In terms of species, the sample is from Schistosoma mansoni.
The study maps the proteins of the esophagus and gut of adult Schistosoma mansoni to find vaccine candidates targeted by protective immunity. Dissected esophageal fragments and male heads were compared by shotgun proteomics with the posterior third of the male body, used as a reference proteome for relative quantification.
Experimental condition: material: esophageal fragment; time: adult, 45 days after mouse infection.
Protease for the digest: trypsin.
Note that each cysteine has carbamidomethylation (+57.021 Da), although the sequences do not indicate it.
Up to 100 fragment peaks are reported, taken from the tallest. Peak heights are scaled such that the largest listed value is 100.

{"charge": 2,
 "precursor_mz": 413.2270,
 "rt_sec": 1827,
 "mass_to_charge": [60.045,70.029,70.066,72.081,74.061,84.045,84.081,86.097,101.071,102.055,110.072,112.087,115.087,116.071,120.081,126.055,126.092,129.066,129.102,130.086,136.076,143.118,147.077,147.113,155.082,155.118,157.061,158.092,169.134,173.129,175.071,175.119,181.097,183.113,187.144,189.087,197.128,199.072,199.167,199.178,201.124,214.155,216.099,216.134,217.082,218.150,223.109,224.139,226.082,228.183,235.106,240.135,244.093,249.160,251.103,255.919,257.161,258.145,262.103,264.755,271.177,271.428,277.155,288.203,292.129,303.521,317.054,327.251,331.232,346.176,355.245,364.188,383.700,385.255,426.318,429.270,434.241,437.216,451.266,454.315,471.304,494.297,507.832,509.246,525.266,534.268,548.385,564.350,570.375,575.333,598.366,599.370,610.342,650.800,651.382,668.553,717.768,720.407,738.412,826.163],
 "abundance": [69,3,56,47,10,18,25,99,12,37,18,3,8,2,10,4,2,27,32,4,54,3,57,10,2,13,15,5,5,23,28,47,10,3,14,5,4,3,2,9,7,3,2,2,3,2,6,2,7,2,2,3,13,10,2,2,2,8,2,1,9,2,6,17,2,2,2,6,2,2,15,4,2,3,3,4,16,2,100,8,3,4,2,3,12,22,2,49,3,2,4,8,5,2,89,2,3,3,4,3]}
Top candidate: SSSLYIR
Assignment confidence: secure
Modified residues: none; Chemical formula: C36H60N10O12; Theoretical neutral mass: 824.4392 Da; Intensity explained: 56%; Backbone bonds with an ion: 6 of 6; Residues whose order the peaks leave open: none
Fragment annotation:
y1 175.119
y2 288.203
y3 451.266
y4 564.350
y5 651.382
y6 738.412
b2 175.071
b3 262.103
y1-NH3 158.092
y2-NH3 271.177
y3-NH3 434.241
y6-H2O 720.407
b2-H2O 157.061
b3-H2O 244.093
a1 60.045
a2 147.077
SL-CO internal 173.129
SL-H2O internal 183.113
SL internal 201.124
LY-CO internal 249.160
LY internal 277.155
SLY-H2O internal 346.176
SLY internal 364.188
imm. L/I 86.097
imm. R-NH3 112.087
imm. Y 136.076
Likely also present: RVVVSGISYQK (3+), giving y1 147.113, b3 355.245, b4 454.315, y4 525.266, b6 598.366